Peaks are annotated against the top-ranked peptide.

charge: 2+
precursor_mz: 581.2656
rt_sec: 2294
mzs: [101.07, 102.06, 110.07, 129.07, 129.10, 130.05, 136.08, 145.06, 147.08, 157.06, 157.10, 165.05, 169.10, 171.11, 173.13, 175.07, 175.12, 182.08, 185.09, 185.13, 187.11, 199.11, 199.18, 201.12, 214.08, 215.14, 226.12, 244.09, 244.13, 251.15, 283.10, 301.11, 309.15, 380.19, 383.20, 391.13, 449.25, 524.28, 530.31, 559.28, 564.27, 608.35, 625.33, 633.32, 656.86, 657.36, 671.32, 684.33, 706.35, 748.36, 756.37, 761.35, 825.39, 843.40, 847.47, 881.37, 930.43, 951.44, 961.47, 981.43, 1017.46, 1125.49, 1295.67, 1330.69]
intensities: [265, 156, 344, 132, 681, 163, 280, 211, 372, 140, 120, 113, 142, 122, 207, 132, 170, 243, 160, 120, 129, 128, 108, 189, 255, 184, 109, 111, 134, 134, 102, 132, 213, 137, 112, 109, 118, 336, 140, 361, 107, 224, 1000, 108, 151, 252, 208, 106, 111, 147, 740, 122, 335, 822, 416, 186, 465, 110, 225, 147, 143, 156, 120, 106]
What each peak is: 182.08 y1 +Y; 524.28 y4 +SRV; 625.33 y5 +T; 756.37 y6 +M; 843.40 y7 +S; 930.43 y8 +S; 1017.46 y9 +S; 145.06 b2 +GS; 881.37 b9; 825.39 y7-H2O; 214.08 b3-H2O; 301.11 b4-H2O; 136.08 Imm-Y
Peptide matches:
  GSSSSMTSRVY | 0.99
Cleavages seen: 8 of 10 | Organism: Mus musculus | Order taken from the database: G1-S2, S8-R9

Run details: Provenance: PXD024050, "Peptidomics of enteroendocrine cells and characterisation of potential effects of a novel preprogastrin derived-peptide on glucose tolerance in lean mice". The specimen is from Mus musculus. Prep note: protease digestion skipped. Data were collected on Q Exactive.